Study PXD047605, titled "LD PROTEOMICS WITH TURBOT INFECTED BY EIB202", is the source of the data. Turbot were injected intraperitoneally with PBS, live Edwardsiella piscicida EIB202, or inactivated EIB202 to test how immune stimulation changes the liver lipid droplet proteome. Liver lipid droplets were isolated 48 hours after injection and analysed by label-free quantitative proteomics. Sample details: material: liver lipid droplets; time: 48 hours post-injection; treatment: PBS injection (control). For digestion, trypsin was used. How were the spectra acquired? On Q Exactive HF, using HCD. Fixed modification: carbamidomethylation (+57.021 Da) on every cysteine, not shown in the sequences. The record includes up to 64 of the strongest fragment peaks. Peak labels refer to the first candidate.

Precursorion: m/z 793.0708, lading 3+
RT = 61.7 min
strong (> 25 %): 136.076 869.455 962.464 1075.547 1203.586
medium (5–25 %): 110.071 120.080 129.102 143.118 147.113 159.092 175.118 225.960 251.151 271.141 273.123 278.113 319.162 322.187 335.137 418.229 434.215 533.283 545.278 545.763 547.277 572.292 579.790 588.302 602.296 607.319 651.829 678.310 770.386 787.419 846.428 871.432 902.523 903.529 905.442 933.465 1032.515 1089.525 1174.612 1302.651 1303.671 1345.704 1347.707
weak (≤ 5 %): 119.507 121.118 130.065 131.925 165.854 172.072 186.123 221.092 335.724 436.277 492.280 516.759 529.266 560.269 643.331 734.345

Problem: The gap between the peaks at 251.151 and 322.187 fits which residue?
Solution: Spacing 71.036 -> alanine (A), residue mass 71.037.

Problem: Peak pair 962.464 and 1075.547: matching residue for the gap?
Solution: Gap of 113.083 observed, consistent with residue mass 113.084 for leucine or isoleucine (L/I).

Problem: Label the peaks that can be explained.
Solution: 147.113 y1 +K, 319.162 y3 +GD, 418.229 y4 +V, 547.277 y5 +E, 678.310 y6 +M, 905.442 y8 +LN, 962.464 y9 +G, 1075.547 y10 +L, 1174.612 y11 +V, 251.151 b2 +LH, 322.187 b3 +A, 607.319 b6 +IN[Deamidated]G, 770.386 b7 +Y, 869.455 b8 +V, 1032.515 b9 +Y, 516.759 b9++, 1089.525 b10 +G, 545.278 b10++, 1203.586 b11 +N, 602.296 b11++, 1302.651 b12 +V, 651.829 b12++, 129.102 y1-H2O, 529.266 y5-H2O, 172.072 internal GN, 221.092 internal GY, 271.141 internal GNV, 335.137 internal YGN, 110.071 immonium H, 136.076 immonium Y

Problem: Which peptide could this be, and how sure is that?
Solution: LHAIN[Deamidated]GYVYGNVLGLNMEVGDK (95%)

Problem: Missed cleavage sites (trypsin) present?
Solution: Zero.

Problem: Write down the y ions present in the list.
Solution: y1, y3, y4, y5, y6, y8, y9, y10 and y11.